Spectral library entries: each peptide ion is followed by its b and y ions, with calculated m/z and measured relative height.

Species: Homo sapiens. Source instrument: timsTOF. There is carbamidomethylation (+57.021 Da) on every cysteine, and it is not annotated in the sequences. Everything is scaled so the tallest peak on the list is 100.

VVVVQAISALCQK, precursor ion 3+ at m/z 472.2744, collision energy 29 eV
298.21 54 b3
435.20 68 y3
525.34 58 b5
548.29 100 y4
596.38 24 b6
619.32 91 y5
706.36 84 y6
819.44 37 y7

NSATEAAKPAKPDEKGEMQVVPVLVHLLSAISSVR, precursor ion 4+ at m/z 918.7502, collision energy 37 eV
641.33 66 b13++
645.28 39 b7
719.40 51 y7
745.96 79 y14++
832.49 42 y8
945.57 55 y9
1091.54 100 b21++
1189.60 60 b23++

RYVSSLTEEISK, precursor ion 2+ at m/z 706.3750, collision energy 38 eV
234.14 66 y2
347.23 71 y3
419.24 50 b3
476.27 87 y4
593.30 56 b5
706.36 78 y6
706.39 100 b6
807.44 68 b7
906.48 13 y8
936.48 43 b8
1065.52 33 b9
1178.61 56 b10
1265.64 49 b11

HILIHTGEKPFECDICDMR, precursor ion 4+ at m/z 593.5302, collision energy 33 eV
306.16 92 y2
358.22 58 b6++
364.23 54 b3
421.19 54 y3
477.32 37 b4
563.82 100 b10++
581.22 86 y4
614.38 66 b5
637.36 66 b11++
671.76 37 y10++
694.30 18 y5
715.42 50 b6
809.33 62 y6
828.84 94 y13++
901.49 30 b8
947.90 30 y15++
969.36 22 y7
1098.40 60 y8
1245.47 8 y9

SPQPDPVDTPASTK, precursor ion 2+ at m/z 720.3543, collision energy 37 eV
248.16 20 y2
313.15 36 b3
335.19 9 y3
406.23 16 y4
410.20 14 b4
503.28 100 y5
525.23 32 b5
604.33 24 y6
719.36 21 y7
721.35 35 b7
818.43 9 y8
836.38 9 b8
915.48 34 y9
937.43 21 b9
1030.51 17 y10
1127.56 46 y11

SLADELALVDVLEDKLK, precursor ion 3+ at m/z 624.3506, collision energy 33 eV
201.12 42 b2
260.20 28 y2
272.16 33 b3
373.23 48 y6++
387.19 28 b4
388.29 4 y3
503.32 69 y4
516.23 14 b5
529.81 44 y9++
586.35 38 y10++
621.87 81 y11++
629.31 26 b6
632.36 72 y5
678.41 47 y12++
700.35 10 b7
742.93 19 y13++
745.45 49 y6
800.45 52 y14++
813.44 18 b8
835.96 85 y15++
844.51 30 y7
912.50 33 b9
959.54 86 y8
1058.61 100 y9
1126.60 9 b11
1171.69 19 y10
1242.73 45 y11
1355.81 16 y12

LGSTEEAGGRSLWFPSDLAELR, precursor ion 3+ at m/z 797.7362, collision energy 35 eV
479.73 55 b10++
488.28 59 y4
601.37 51 y5
688.31 63 b7
803.43 38 y7
852.45 64 y15++
895.92 60 b17++
952.46 100 b18++
952.49 84 y17++

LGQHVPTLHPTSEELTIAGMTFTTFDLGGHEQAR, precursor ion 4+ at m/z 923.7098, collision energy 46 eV
349.17 44 y6++
374.21 100 y3
423.75 49 b8++
434.23 69 y8++
491.74 31 y9++
492.27 31 b9++
503.26 41 y4
535.30 22 b5
565.27 25 y10++
666.32 33 y12++
697.34 27 y6
733.40 31 b7
739.85 40 y13++
754.36 22 y7
790.38 40 y14++
820.43 46 b15++
846.48 5 b8
867.44 30 y8
870.95 82 b16++
919.93 24 y17++
963.01 76 b18++
982.47 52 y9
983.54 78 b9
991.52 31 b19++
1129.54 12 y10
1230.59 16 y11
1331.63 57 y12

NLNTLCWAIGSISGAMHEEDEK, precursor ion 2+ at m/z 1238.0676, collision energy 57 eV
276.16 90 y2
649.27 75 y5
716.34 100 b6
786.33 78 y6
973.46 52 b8
988.40 69 y8
1132.46 56 y10
1389.60 64 y13

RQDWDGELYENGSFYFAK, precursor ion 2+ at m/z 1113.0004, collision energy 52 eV
400.19 64 b3
675.35 53 y5
758.32 66 b6
762.38 86 y6
819.40 55 y7
1062.49 100 y9
1292.55 45 b10